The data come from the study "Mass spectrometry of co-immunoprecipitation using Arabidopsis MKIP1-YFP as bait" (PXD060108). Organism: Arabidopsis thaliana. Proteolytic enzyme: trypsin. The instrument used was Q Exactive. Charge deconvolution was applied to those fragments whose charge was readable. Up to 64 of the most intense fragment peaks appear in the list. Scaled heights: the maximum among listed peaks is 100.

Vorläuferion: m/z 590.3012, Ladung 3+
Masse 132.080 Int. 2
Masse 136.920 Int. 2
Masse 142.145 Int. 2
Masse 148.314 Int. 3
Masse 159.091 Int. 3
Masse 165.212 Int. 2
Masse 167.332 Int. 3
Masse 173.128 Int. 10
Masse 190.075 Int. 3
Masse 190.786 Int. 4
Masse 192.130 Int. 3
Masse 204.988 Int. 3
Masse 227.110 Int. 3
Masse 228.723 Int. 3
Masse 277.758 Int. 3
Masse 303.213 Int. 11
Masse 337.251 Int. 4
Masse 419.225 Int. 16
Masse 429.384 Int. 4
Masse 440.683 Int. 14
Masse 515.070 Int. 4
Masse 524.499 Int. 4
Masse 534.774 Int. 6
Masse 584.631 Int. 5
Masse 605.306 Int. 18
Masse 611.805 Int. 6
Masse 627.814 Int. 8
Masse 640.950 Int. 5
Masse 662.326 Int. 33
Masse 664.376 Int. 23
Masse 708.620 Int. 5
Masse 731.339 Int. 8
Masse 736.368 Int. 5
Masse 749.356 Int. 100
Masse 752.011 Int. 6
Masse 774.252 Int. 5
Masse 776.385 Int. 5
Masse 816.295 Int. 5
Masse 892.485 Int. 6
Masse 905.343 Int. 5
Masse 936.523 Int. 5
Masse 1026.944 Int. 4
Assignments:
* 303.21 = y2 +KR
* 664.38 = y5 +FVD
* 892.49 = y7 +DL
* 611.81 = y10 2+ +SDQ
* 662.33 = y11 2+ +T
* 731.34 = b7-H2O
* 419.23 = int GLFT
Shortlist:
1) QGLFTSDQDLFVDKR [probable]
Modifications: none
Formula: C78H121N21O26
Calculated monoisotopic mass: 1767.8792 Da
Precursor error: +1.5 ppm
Backbone bonds with an ion: 5 of 14
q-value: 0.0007
Measured neutral mass: 1767.882 Da